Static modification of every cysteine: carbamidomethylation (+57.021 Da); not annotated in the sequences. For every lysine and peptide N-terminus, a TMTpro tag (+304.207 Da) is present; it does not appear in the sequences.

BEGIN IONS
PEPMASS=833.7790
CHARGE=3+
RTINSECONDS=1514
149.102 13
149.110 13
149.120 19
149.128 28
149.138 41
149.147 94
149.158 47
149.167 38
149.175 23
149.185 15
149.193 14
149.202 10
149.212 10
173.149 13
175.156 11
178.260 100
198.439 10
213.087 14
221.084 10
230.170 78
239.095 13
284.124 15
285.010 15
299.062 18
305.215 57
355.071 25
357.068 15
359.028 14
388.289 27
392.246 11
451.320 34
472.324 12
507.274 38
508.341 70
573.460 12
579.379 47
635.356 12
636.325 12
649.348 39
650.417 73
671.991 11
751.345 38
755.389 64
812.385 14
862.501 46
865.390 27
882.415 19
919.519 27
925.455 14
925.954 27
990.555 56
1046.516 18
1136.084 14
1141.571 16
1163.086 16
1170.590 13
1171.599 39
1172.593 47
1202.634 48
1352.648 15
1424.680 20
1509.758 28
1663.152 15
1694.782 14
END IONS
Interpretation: SDEDNKPDAGPDAAGK - 99%
Calculated monoisotopic mass: 2498.3070 Da
Bond coverage: 12 of 15
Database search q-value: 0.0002
Source protein: A-kinase anchor protein 12 (Akap12, Q9WTQ5)
Location: 1469-1484
Organism: Mus musculus
Observed mass: 2498.315 Da
Labelled peaks: 284.124 internal-PDA, 305.215 tag ion, 392.246 b1, 451.320 y1, 507.274 b2, 508.341 y2, 579.379 y3, 649.348 b6²⁺, 650.417 y4, 751.345 b4, 755.389 b8²⁺, 862.501 y6, 865.390 b5, 919.519 y7, 925.455 b12²⁺, 925.954 b12²⁺ 13C, 990.555 y8, 1202.634 y10, 1509.758 b8

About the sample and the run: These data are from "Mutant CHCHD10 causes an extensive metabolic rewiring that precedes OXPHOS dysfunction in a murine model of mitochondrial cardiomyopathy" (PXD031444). Source species: Mus musculus. Sample details: material: heart. Cleaved with trypsin. The peptide ions were fragmented by HCD; the mass spectrometer was Orbitrap Fusion Lumos.